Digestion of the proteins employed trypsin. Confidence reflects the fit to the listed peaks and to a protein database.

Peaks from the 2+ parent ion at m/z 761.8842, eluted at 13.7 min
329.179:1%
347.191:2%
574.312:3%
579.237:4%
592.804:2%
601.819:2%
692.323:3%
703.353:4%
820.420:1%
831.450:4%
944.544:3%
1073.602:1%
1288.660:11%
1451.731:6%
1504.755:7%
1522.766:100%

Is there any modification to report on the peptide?
No, nothing to report.

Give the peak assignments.
y3 +EAK 347.191
y5 +QV 574.312
y6 +E 703.353
y7 +K 831.450
y8 +L 944.544
y9 +E 1073.602
y11 +SQ 1288.660
y12 +Y 1451.731
b5 579.237
b6 +L 692.323
b7 +K 820.420
y3-18 329.179
y10-17(2+) 592.804
p 1522.766

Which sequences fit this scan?
AYSQELKEQVEAK 0.99

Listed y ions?
y3, y5, y6, y7, y8, y9, y11 and y12.

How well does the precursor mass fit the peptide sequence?
Computed m/z 761.8910, giving -9.0 ppm error.